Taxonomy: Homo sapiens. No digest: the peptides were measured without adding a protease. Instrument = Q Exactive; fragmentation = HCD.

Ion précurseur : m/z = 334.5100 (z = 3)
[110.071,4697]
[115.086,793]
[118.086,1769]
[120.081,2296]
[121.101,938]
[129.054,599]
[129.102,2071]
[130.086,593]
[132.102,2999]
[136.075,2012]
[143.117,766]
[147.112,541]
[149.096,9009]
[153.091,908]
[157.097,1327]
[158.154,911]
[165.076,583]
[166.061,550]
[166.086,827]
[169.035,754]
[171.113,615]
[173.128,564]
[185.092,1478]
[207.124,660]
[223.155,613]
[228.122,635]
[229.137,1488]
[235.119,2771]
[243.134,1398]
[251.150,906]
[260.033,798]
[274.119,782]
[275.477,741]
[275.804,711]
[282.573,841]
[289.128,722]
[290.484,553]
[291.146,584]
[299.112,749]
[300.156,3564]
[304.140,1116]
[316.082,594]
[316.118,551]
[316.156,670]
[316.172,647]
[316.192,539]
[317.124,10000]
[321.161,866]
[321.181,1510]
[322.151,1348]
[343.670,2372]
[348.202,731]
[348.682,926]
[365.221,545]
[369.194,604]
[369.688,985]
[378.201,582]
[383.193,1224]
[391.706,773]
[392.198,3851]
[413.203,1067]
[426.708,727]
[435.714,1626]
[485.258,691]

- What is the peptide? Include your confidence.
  {"SPHLPHNSL": "fairly high"}

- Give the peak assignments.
  y1 (132.102), b2 (185.092), b3 (322.151), b7++ (392.198), b8++ (435.714), b3-H2O (304.140), b7-H2O++ (383.193), b8-H2O++ (426.708), a2 (157.097), internal-PHL (348.202), internal-HLPH (485.258), imm. H (110.071)

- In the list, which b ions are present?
  b2, b3, b7 and b8.

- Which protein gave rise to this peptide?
  Histone-lysine N-methyltransferase 2C (KMT2C, Q8NEZ4), residues 1569 to 1577.